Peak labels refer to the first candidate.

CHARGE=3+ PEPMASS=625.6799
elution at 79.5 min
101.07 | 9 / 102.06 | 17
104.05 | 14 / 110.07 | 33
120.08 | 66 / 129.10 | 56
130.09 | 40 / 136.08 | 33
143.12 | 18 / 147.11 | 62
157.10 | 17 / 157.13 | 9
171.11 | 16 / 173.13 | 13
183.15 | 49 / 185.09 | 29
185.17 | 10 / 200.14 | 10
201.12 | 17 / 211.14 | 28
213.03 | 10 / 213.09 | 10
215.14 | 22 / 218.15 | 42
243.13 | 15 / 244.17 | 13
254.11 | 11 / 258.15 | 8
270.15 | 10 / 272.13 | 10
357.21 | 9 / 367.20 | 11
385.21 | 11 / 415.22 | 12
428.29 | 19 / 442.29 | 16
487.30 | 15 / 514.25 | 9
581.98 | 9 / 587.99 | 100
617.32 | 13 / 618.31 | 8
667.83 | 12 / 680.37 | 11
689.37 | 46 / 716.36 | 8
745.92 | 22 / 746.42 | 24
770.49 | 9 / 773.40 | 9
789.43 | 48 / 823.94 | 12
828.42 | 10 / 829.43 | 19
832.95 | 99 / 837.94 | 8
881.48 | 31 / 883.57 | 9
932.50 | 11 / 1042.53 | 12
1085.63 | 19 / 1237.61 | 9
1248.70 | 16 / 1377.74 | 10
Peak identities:
102.06  immonium E
129.10  y1-H2O
130.09  y1-NH3
136.08  immonium Y
147.11  y1
157.10  int PS-CO
183.15  a2
185.09  int PS
200.14  y2-H2O
201.12  y2-NH3
211.14  b2
215.14  int IE-CO
218.15  y2
243.13  int IE
254.11  int PSS-H2O
272.13  int PSS
357.21  a4
367.20  b4-H2O
385.21  b4
428.29  y4
442.29  y8^2+
514.25  int PSSIE
587.99  y16^3+
680.37  y12-H2O^2+
689.37  y12^2+
745.92  y13^2+
746.42  y13^2+ isotope
770.49  y7
789.43  y14^2+
823.94  y15-H2O^2+
832.95  y15^2+
881.48  y16^2+
883.57  y8
1085.63  y10
1248.70  y11
1377.74  y12
Interpretation: LPSSIEYSDLSRVPIAK 99%
PTMs: none
Theoretical neutral mass: 1874.0149 Da
Mass error: +1.6 ppm
Explained intensity: 72%
Cleavages seen: 12 of 16
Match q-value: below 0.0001
Source protein: Ubiquitin-protein ligase E3C (Ube3c, Q80U95)
Observed mass: 1874.018 Da
Order not fixed by the main ion series: S8-D9, S11-V13, P14-I15

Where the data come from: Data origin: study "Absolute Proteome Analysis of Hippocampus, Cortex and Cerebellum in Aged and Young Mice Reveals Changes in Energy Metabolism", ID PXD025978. The sample under study is from Mus musculus. Conditions of this sample: strain: C57BL/10J; extract: SDS lysate, MED FASP LysC and trypsin digest. Cleavage enzyme: trypsin. Instrument used: Q Exactive HF. Fragmentation used: HCD.